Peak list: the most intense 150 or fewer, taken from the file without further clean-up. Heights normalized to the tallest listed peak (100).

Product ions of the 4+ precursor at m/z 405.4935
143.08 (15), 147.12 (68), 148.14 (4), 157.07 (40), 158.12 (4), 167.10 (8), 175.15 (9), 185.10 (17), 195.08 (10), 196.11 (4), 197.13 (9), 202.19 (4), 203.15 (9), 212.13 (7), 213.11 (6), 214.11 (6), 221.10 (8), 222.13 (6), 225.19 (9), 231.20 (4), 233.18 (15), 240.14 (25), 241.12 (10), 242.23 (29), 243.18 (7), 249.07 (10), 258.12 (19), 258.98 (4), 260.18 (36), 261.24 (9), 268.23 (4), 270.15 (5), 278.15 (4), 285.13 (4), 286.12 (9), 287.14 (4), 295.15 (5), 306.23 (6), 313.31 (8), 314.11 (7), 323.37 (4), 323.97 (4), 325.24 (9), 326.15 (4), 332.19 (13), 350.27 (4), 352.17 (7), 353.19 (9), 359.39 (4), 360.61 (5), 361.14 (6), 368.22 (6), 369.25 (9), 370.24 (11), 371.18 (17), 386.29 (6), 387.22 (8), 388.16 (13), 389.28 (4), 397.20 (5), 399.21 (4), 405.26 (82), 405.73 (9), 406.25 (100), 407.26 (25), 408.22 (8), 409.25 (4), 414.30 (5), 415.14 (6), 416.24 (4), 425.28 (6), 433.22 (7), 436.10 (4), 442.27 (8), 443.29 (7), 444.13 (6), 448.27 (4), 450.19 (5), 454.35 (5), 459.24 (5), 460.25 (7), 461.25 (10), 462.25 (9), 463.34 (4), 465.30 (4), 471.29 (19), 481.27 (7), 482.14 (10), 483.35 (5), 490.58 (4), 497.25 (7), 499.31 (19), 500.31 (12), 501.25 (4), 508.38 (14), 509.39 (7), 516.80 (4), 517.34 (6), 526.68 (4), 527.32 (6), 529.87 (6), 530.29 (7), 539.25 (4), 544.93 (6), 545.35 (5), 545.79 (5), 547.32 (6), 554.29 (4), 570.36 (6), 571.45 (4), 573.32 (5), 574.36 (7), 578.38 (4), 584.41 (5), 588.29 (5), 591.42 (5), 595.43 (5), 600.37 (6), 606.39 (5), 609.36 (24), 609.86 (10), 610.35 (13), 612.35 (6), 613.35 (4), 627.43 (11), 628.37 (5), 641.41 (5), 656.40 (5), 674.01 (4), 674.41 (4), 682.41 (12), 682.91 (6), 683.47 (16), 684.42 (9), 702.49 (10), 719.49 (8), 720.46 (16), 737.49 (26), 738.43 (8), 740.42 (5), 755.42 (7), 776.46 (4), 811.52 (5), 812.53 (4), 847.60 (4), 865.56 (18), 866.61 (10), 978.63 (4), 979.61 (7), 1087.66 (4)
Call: AALKEQIKQTTFLK
Confidence: 0.99
Mods: none | Calculated monoisotopic mass: 1617.9454 Da | Mass error: -0.3 ppm | Explained intensity: 18% | Cleavages seen: 9 of 13 | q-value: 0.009 | Protein match: Small ribosomal subunit protein uS14c (rps14, Q9GGE2) | Observed mass: 1617.945 Da | Residues the ladder does not order: K4-Q6, T11-F12
Peak annotations:
- b2, 143.08
- y1, 147.12
- y2-H2O, 242.23
- y2, 260.18
- y4, 508.38
- y5, 609.36
- b6, 641.41
- y11(2+), 682.41
- y6, 737.49
- y6 13C, 738.43
- y7, 865.56
- y7 13C, 866.61
- y8, 978.63

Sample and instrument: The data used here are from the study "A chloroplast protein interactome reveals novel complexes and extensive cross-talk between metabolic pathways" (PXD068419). The sample material stems from Chlamydomonas reinhardtii. The digestion used trypsin. MS/MS acquired on Orbitrap Fusion Lumos. Fragment m/z values are accurate only to about 0.5.